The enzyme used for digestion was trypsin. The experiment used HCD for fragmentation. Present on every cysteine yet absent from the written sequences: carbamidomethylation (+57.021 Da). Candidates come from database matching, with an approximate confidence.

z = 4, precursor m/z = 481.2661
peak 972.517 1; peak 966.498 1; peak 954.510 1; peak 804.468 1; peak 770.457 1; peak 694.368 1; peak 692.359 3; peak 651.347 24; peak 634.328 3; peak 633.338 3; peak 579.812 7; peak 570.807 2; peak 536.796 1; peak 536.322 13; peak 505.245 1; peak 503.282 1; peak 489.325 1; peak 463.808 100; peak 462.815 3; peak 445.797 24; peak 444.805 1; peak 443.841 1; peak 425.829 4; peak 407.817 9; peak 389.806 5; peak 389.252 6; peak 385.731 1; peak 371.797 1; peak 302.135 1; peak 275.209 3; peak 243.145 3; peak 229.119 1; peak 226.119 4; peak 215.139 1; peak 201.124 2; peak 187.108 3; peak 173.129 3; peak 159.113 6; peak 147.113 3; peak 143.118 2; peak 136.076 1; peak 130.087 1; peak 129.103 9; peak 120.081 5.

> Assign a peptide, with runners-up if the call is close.
RKKDEISVDSLDFNKK
Confidence: firm

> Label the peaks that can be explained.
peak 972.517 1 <?>; peak 966.498 1 <y8+>; peak 954.510 1 <?>; peak 804.468 1 <?>; peak 770.457 1 <b6+>; peak 694.368 1 <?>; peak 692.359 3 <?>; peak 651.347 24 <y5+>; peak 634.328 3 <y5-NH3+>; peak 633.338 3 <y11++>; peak 579.812 7 <b10++>; peak 570.807 2 <b10-H2O++>; peak 536.796 1 <?>; peak 536.322 13 <y4+>; peak 505.245 1 <internal DFNK>; peak 503.282 1 <?>; peak 489.325 1 <?>; peak 463.808 100 <?>; peak 462.815 3 <?>; peak 445.797 24 <?>; peak 444.805 1 <?>; peak 443.841 1 <?>; peak 425.829 4 <?>; peak 407.817 9 <?>; peak 389.806 5 <?>; peak 389.252 6 <y3+>; peak 385.731 1 <b6++>; peak 371.797 1 <?>; peak 302.135 1 <internal SVD>; peak 275.209 3 <y2+>; peak 243.145 3 <?>; peak 229.119 1 <?>; peak 226.119 4 <?>; peak 215.139 1 <?>; peak 201.124 2 <?>; peak 187.108 3 <?>; peak 173.129 3 <?>; peak 159.113 6 <?>; peak 147.113 3 <y1+>; peak 143.118 2 <?>; peak 136.076 1 <?>; peak 130.087 1 <y1-NH3+>; peak 129.103 9 <y1-H2O+>; peak 120.081 5 <imm. F>.

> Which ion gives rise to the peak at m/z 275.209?
m/z 275.209 represents y2+, namely the last 2 residues (KK), charge 1+.

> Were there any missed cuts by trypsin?
The chain stayed uncut after R1, K2, K3 and K15, which makes 4.

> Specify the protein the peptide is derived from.
Serine/threonine-protein phosphatase 2A 55 kDa regulatory subunit B alpha isoform (PPP2R2A, P63151), residues 403 to 418.